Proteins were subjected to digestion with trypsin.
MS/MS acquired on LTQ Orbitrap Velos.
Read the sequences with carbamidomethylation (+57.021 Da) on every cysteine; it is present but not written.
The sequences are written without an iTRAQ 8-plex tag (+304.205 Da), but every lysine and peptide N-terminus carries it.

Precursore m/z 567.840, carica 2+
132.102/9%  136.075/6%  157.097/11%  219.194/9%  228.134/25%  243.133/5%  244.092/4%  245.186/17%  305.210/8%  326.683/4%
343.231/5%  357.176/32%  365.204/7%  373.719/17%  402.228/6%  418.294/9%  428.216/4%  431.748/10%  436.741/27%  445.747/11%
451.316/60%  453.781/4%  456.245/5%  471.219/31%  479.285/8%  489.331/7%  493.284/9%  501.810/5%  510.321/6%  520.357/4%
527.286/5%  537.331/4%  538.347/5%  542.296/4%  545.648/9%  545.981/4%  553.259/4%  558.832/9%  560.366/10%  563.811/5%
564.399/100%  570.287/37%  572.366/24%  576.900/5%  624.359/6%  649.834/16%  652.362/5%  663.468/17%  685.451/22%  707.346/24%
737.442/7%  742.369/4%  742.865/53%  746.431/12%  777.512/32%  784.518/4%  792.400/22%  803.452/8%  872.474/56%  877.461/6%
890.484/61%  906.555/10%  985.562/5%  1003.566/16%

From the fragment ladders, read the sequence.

The precursor ion (m/z 567.840, charge 2+) has a neutral mass of 1133.665 Da.

Beginning at a proton (1.007), read the b ions from the N-terminus:
b1 418.294: +417.287 = L/I with the terminal +304.21
b2 489.331: +71.037 = A
b3 560.366: +71.035 = A
b ion 746.431: +186.065 = a gap, perhaps W, or A + D, or E + G
b ion 803.452: +57.021 = G
b ion 890.484: +87.032 = S
b ion 1003.566: +113.082 = L/I
Gap between the last b ion and the whole peptide (MH+, less water): 113.10 = L/I

Partial sequence: LAA[gap 186.065]GSLL. Any L could be I.

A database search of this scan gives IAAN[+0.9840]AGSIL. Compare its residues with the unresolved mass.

186.065 = N[+0.9840]A (calculated 186.064)
The peptide's calculated mass is 1133.660 Da.

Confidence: 98%
Fragment annotation: 132.102: y(1); 244.092: internal N[+0.9840]AG; 245.186: y(2); 305.210: intact tag; 418.294: b(1); 489.331: b(2); 558.832: p-H2O++; 560.366: b(3); 746.431: b(5); 803.452: b(6); 872.474: b(7)-H2O; 890.484: b(7); 985.562: b(8)-H2O; 1003.566: b(8)